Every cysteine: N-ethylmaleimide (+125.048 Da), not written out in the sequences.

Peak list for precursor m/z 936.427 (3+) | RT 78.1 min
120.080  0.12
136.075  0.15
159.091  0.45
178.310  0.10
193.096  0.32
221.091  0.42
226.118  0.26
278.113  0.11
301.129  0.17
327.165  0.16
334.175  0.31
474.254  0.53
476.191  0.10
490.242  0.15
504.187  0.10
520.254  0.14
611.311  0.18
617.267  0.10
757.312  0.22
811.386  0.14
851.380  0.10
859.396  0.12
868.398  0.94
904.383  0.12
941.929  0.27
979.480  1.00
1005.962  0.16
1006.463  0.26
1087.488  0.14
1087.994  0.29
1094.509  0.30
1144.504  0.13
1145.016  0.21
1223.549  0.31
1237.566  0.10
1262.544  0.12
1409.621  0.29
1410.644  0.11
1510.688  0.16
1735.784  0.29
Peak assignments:
474.254: y4+
611.311: y5+
811.386: y7+
979.480: y9+
490.242: y9++
1094.509: y10+
1223.549: y11+
1409.621: y12+
1510.688: y13+
1735.784: y15+
868.398: y15++
941.929: y16++
1005.962: y18++
1087.488: y19++
1144.504: y20++
1237.566: y21++
221.091: b2+
334.175: b3+
520.254: b4+
859.396: y15-H2O++
617.267: b5-NH3+
193.096: a2+
226.118: PQ internal
278.113: NY internal
301.129: WN internal
327.165: PQT internal
757.312: PQTWED internal
120.080: imm. F
136.075: imm. Y
159.091: imm. W
1006.463: y18++ isotope
1087.994: y19++ isotope
Candidate: GYIWNYGAFPQTWEDPAAQ(+0.98)HPETK
Match probability: 95%
Modifications: deamidation on Q19 | Explained intensity: 90% | Bond coverage: 15 of 23 | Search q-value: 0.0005 | Observed mass: 2806.259 Da | Order not shown by the fragments: G1-Y2, G7-A8, P10-Q11, P16-A17, A18-Q19, P21-K24

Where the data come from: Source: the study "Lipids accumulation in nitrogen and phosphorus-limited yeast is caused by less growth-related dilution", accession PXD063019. The study covers Yarrowia lipolytica and Rhodotorula toruloides. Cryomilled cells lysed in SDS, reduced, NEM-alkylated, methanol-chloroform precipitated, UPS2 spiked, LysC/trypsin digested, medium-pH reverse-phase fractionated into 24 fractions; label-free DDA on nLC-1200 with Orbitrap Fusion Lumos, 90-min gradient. Experimental condition: strain: IFO0880; material: cells; method: label-free data-dependent acquisition, Orbitrap Fusion Lumos. Proteins were digested with trypsin. These are HCD spectra.